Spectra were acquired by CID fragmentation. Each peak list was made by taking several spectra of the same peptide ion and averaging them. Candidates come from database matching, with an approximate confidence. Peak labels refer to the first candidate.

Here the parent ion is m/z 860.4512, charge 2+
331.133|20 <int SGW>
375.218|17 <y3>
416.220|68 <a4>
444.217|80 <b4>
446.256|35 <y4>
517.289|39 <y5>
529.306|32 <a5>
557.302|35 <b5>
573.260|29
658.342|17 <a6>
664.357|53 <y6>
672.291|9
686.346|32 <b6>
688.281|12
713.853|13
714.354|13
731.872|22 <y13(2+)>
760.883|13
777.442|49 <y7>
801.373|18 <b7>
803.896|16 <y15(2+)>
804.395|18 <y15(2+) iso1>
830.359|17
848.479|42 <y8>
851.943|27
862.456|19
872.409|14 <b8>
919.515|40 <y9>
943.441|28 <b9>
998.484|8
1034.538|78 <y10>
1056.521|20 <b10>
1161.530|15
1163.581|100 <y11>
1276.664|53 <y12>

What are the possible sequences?
ISGWLEDAALFAAIDK
ID confidence: high, 99%
Other contenders: nothing close